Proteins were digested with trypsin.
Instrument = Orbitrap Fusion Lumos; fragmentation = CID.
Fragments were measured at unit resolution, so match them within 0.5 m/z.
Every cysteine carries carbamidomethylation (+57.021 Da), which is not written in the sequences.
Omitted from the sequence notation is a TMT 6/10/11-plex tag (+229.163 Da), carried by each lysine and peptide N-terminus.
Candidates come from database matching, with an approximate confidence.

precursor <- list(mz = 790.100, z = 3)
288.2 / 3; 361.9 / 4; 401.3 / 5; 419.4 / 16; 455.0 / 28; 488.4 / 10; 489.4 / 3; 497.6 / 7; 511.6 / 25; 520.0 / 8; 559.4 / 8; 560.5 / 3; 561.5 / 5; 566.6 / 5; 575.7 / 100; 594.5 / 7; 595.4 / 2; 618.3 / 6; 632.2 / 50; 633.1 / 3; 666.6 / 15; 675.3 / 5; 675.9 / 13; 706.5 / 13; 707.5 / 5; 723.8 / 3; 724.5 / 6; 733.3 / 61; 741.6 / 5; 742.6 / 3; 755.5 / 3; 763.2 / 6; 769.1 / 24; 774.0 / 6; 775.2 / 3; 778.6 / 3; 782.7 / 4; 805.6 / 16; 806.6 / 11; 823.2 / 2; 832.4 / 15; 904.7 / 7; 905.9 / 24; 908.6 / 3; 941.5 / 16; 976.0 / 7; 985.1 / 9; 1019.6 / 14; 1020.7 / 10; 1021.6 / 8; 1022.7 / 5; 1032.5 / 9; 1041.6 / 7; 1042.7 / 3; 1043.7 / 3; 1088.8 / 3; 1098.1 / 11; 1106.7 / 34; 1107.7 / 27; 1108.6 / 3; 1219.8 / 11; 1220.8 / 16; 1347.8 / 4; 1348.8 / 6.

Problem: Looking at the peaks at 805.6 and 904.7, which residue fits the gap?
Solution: The separation is 99.1, consistent with valine (V) at residue mass 99.1.

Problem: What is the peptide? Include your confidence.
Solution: VQHQDALQISDVVM[Oxidation]ASLLR
Probability: 99%
Other possibilities: none

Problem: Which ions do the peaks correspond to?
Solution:
  288.2 y2
  361.9 b4++
  401.3 y3
  419.4 b5++
  455.0 b6++
  488.4 y4
  489.4 y4 isotope
  511.6 b7++
  559.4 y5
  560.5 y5 isotope
  575.7 b8++
  594.5 b3
  595.4 b3 isotope
  632.2 b9++
  666.6 b10-H2O++
  706.5 y6
  707.5 y6 isotope
  733.3 b11++
  782.7 b12++
  805.6 y7
  806.6 y7 isotope
  832.4 b13++
  904.7 y8
  905.9 b14++
  908.6 b6
  941.5 b15++
  1019.6 y9
  1106.7 y10
  1107.7 y10 isotope
  1219.8 y11
  1347.8 y12

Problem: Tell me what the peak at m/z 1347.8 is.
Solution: Assignment for m/z 1347.8: y12, i.e. the last 12 residues (QISDVVMASLLR), charge 1+.

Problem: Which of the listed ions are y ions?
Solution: y2, y3, y4, y5, y6, y7, y8, y9, y10, y11 and y12.

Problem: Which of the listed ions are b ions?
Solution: b3, b4, b5, b6, b7, b8, b9, b11, b12, b13, b14 and b15.

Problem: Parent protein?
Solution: Importin subunit beta-1 (KPNB1, Q14974), residues 595 to 613.